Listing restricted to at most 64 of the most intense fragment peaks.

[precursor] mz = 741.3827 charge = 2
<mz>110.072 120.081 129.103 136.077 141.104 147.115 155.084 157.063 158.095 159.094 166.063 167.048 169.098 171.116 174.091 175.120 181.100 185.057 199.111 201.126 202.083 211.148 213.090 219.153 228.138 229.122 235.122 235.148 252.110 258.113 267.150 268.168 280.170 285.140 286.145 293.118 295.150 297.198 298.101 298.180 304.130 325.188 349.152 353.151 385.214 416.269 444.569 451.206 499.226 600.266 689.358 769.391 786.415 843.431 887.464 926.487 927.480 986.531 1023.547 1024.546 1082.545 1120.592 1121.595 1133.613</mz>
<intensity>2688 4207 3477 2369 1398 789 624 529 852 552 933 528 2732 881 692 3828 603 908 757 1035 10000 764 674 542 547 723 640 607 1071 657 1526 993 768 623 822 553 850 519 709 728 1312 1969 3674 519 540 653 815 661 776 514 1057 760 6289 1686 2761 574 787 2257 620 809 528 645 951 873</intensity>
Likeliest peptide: SNFFVTPGSEQIR [confident]
Explained intensity: 48% | Backbone bonds with an ion: 7 of 12
Fragment assignments: y1 = 175.120, y6 = 689.358, y7 = 786.415, y8 = 887.464, y9 = 986.531, b2 = 202.083, b3 = 349.152, y1-NH3 = 158.095, y7-NH3 = 769.391, b2-NH3 = 185.057, a2 = 174.091, int(TP-CO) = 171.116, int(TP-H2O) = 181.100, int(TP) = 199.111, int(VT) = 201.126, int(VTP) = 298.180, immonium F = 120.081

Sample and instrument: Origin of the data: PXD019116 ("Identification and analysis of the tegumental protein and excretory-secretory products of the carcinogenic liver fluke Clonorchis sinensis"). Species listed for the study: Rattus norvegicus and Clonorchis sinensis. Proteins in urea lysis buffer were acetone precipitated, reduced, alkylated and trypsin digested, then desalted on Strata X SPE. NanoLC (EASY-nLC 1000, C18) coupled to an LTQ Orbitrap Elite, data-dependent top-20 HCD. Protein digestion was performed with trypsin. Acquired on LTQ Orbitrap Elite.